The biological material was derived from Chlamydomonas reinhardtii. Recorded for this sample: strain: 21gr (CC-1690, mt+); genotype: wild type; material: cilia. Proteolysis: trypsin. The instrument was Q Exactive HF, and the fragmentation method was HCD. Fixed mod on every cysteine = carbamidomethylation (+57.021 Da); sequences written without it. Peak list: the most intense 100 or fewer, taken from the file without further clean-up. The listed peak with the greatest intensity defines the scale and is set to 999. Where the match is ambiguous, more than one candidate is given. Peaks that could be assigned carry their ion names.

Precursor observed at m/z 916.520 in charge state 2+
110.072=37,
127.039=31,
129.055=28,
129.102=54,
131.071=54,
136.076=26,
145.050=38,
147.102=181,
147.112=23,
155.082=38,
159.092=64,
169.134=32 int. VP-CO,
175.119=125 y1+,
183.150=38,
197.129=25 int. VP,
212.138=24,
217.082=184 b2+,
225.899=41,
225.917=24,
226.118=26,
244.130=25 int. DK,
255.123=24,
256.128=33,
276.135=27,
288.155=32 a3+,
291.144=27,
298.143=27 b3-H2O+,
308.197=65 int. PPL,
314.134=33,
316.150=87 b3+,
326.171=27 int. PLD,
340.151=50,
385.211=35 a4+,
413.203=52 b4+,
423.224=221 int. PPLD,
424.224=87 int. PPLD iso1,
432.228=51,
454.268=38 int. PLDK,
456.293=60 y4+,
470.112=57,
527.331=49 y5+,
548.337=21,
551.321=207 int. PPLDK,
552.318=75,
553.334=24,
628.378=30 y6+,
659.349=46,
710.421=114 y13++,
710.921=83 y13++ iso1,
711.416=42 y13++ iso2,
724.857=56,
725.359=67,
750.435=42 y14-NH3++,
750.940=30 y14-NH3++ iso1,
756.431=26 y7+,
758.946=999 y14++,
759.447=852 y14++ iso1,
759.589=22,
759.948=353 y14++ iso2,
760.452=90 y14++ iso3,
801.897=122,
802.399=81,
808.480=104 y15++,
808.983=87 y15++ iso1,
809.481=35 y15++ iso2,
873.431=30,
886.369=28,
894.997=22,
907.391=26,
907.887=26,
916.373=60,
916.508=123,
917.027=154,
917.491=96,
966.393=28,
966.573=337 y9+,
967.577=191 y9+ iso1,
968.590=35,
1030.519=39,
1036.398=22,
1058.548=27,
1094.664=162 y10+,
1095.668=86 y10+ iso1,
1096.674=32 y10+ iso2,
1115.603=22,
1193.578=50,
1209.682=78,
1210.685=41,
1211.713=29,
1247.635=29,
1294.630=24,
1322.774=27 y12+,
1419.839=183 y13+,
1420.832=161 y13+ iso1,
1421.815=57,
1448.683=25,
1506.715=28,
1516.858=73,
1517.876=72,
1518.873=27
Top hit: TDVPPLDKPLQTAPALR
Estimated probability: 99%
Modified residues: none | Matched intensity: 66% | Bond coverage: 11 of 16 | Measured neutral mass: 1831.025 Da | Order not shown by the fragments: T1-D2, L6-D7, P9-L10, P14-L16